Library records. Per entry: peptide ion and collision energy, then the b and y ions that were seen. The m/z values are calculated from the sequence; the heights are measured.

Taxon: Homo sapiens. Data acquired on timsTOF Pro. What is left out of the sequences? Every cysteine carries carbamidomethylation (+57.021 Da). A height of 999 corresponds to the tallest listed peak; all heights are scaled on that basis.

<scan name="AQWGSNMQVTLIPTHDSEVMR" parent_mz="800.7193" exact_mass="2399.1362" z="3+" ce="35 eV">
<mz_array>386.18 405.23 437.20 536.25 592.79 621.30 644.28 649.33 699.86 736.33 813.42 890.43 903.38 935.96 974.44 979.48 1007.99 1071.49 1101.03 1184.57 1216.58 1398.70 1625.83</mz_array>
<intensity_array>601 636 999 556 465 579 261 613 693 431 726 318 545 704 125 590 738 874 931 227 102 272 102</intensity_array>
<annotation>"b3+" "y3+" "y7++" "y9++" "y10++" "y5+" "b6+" "y11++" "y12++" "y6+" "y14++" "b16++" "b8+" "y16++" "y8+" "y17++" "y18++" "y9+" "y19++" "y10+" "b11+" "y12+" "y14+"</annotation>
</scan>

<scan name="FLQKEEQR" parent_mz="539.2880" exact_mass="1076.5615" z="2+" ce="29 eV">
<mz_array>261.16 303.18 432.22 561.26 689.36 817.42 930.50</mz_array>
<intensity_array>551 413 233 818 448 999 181</intensity_array>
<annotation>"b2+" "y2+" "y3+" "y4+" "y5+" "y6+" "y7+"</annotation>
</scan>

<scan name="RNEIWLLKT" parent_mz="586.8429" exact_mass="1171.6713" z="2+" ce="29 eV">
<mz_array>248.16 361.24 400.19 513.28 660.41 699.36 812.44 925.53 1053.62</mz_array>
<intensity_array>999 231 862 873 494 789 778 799 473</intensity_array>
<annotation>"y2+" "y3+" "b3+" "b4+" "y5+" "b5+" "b6+" "b7+" "b8+"</annotation>
</scan>

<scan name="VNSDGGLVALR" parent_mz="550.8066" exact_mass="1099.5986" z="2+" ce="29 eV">
<mz_array>301.15 359.24 458.31 571.39 628.41 685.44 800.46 813.41 887.49 1001.54</mz_array>
<intensity_array>357 404 999 107 583 666 250 535 642 107</intensity_array>
<annotation>"b3+" "y3+" "y4+" "y5+" "y6+" "y7+" "y8+" "b9+" "y9+" "y10+"</annotation>
</scan>

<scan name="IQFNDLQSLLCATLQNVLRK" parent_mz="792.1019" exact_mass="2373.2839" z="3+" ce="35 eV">
<mz_array>389.22 503.26 515.37 601.84 658.38 758.44 879.01 946.46 993.54 1067.08 1202.67 1315.75</mz_array>
<intensity_array>819 589 243 999 551 909 781 154 577 487 794 512</intensity_array>
<annotation>"b3+" "b4+" "y4+" "y10++" "y11++" "y13++" "y15++" "b8+" "y17++" "y18++" "y10+" "y11+"</annotation>
</scan>

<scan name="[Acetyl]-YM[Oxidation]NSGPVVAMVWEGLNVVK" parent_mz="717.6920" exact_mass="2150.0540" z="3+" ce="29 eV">
<mz_array>345.25 459.29 472.76 522.30 572.38 587.82 629.40 758.44 944.52 1043.59 1245.67</mz_array>
<intensity_array>779 634 999 451 329 816 390 621 268 280 146</intensity_array>
<annotation>"y3+" "y4+" "y8++" "y9++" "y5+" "y10++" "y6+" "y7+" "y8+" "y9+" "y11+"</annotation>
</scan>

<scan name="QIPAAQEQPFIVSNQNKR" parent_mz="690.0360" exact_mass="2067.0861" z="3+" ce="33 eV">
<mz_array>303.21 373.70 417.26 423.23 479.78 481.28 601.84 609.34 659.36 730.39 746.39 829.93 845.46 865.45 913.98 958.54 1105.61 1202.66 1330.72 1459.77</mz_array>
<intensity_array>268 608 113 639 608 608 649 103 319 422 679 443 412 463 999 741 113 505 443 216</intensity_array>
<annotation>"y2+" "y6++" "y3+" "y7++" "y8++" "b5+" "y10++" "b6+" "y5+" "y12++" "y6+" "y14++" "y7+" "y15++" "y16++" "y8+" "y9+" "y10+" "y11+" "y12+"</annotation>
</scan>